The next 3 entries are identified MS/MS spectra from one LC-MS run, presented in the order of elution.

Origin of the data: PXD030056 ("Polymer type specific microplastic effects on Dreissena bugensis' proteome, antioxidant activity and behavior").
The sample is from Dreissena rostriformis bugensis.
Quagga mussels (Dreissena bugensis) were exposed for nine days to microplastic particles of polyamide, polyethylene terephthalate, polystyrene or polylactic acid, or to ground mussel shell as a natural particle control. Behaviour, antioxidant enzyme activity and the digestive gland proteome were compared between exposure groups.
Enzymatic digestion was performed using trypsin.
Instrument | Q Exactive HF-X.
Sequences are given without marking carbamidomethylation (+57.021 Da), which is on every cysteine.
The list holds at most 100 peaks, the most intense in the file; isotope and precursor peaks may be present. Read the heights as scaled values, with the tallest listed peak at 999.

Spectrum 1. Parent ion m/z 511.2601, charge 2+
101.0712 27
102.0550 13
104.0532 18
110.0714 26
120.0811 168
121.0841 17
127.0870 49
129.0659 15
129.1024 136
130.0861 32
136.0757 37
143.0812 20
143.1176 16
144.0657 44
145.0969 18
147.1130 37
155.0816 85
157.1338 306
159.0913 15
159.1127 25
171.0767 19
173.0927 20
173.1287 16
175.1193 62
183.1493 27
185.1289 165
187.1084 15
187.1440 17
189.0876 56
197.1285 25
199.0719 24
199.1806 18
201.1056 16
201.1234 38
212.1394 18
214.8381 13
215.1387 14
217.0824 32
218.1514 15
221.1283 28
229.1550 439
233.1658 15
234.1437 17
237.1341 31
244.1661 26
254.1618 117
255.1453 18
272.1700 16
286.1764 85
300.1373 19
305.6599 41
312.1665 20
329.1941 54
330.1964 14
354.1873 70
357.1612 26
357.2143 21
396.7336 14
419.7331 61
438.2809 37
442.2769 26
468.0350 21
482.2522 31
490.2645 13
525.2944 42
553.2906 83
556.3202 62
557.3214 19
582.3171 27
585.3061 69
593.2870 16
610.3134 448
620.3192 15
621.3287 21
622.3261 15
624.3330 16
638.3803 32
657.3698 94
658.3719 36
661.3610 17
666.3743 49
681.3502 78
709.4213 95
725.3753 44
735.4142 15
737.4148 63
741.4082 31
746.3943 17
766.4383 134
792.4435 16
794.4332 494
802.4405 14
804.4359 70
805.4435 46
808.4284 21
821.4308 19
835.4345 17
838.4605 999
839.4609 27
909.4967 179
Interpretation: DTFTNLGPR as its M+1 isotope
Estimated probability: 90%
Also possible: none in contention
Matched intensity: 15% | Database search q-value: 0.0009 | Order not fixed by the main ion series: D1-T2
Ion assignments: immonium F at 120.0811; immonium F 13C at 121.0841; y1 at 175.1193; a2 at 189.0876; b2-H2O at 199.0719; b2 at 217.0824; y2-H2O at 254.1618; y2-NH3 at 255.1453; y2 at 272.1700; y3-NH3 at 312.1665; y3 at 329.1941; y3 13C at 330.1964; y4 at 442.2769; y5 at 556.3202; y5 13C at 557.3214; y6 at 657.3698; y6 13C at 658.3719; y7 at 804.4359; y7 13C at 805.4435

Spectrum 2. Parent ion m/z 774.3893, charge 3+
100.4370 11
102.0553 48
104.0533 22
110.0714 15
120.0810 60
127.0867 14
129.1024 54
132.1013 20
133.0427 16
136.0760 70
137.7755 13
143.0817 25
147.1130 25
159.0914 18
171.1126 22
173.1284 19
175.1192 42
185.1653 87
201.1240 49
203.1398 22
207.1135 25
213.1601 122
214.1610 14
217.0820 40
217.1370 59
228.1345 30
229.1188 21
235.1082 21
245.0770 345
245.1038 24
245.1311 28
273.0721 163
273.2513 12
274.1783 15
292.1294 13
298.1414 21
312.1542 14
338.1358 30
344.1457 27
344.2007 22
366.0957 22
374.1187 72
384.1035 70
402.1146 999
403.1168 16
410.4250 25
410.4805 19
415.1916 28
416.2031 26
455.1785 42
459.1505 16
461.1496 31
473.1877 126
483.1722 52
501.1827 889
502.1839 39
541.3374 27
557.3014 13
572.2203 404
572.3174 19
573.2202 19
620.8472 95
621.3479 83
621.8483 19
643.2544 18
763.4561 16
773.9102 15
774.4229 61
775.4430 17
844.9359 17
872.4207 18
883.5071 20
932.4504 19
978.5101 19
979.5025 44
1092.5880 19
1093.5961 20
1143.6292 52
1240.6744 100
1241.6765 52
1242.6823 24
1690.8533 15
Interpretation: VLMISEEDYPPYWRPPLSK as its M+1 isotope
Estimated probability: 90%
Also possible: none in contention
Matched intensity: 18% | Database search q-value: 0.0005 | From protein: FAD/NAD(P)-binding domain-containing protein (DPMN_108147, A0A9D4K8C9) | Order not fixed by the main ion series: V1-L2, S5-Y9, P11-Y12, W13-R14, P15-S18
Ion assignments: immonium E at 102.0553; immonium M at 104.0533; y1-H2O at 129.1024; immonium Y at 136.0760; y1 at 147.1130; immonium W at 159.0914; a2 at 185.1653; b2 at 213.1601; b2 13C at 214.1610; b3 at 344.2007; y5 at 541.3374; y9 2+ at 572.3174; y10 2+ at 620.8472; y10 2+ 13C at 621.3479; y10 2+ 13C2 at 621.8483; y7 at 883.5071; y15 2+ at 932.4504; y9 at 1143.6292; y10 at 1240.6744; y10 13C at 1241.6765; y10 13C2 at 1242.6823

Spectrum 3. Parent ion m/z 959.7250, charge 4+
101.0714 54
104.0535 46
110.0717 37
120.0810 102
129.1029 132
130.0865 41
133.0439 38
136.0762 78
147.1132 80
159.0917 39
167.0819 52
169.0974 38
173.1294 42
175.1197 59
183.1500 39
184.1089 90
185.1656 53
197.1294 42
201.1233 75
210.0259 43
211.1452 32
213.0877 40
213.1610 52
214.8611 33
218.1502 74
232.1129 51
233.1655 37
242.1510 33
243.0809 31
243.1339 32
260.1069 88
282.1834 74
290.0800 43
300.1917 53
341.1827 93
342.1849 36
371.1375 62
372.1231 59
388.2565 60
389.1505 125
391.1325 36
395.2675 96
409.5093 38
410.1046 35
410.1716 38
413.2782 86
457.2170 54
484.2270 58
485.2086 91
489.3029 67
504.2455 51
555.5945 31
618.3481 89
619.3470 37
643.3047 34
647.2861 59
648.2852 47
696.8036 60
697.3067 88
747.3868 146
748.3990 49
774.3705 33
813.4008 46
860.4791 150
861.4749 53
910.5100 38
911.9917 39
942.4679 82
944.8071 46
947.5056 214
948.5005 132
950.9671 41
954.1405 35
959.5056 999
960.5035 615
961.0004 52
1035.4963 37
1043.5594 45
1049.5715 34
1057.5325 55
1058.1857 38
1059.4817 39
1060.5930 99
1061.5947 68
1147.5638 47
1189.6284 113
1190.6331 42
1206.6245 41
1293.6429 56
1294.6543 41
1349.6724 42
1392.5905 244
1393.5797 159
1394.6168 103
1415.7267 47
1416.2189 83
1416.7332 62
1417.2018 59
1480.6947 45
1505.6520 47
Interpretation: QMEIYPDKPPVLMVAGKDDLNMCELSLEETGLAK as its M+1 isotope
Estimated probability: 95%
Also possible: none in contention
Matched intensity: 41% | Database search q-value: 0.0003 | From protein: Unconventional myosin-VI (DPMN_128365, A0A9D4JXB7) | Order not fixed by the main ion series: Q1-M2, I4-Y5, P6-N21, G31-L32
Ion assignments: a1 at 101.0714; immonium M at 104.0535; y1-H2O at 129.1029; y1-NH3 at 130.0865; immonium C(cam) at 133.0439; immonium Y at 136.0762; y1 at 147.1132; int VL-CO at 185.1656; int PV at 197.1294; y2-NH3 at 201.1233; int PD at 213.0877; int VL at 213.1610; y2 at 218.1502; a2 at 232.1129; int GLA at 242.1510; b2-NH3 at 243.0809; int EI at 243.1339; b2 at 260.1069; int CE at 290.0800; int PDK at 341.1827; int PDK 13C at 342.1849; b3-H2O at 371.1375; b3-NH3 at 372.1231; y4 at 388.2565; b3 at 389.1505; b4-H2O at 484.2270; b4-NH3 at 485.2086; y5 at 489.3029; int YPDK at 504.2455; y6 at 618.3481; y6 13C at 619.3470; b5-H2O at 647.2861; b5-H2O 13C at 648.2852; y7 at 747.3868; y8 at 860.4791; y8 13C at 861.4749; y9 at 947.5056; y9 13C at 948.5005; y10-NH3 at 1043.5594; y29 3+ at 1057.5325; y10 at 1060.5930; y10 13C at 1061.5947; y11 at 1189.6284; y11 13C at 1190.6331; y12 at 1349.6724; y13 at 1480.6947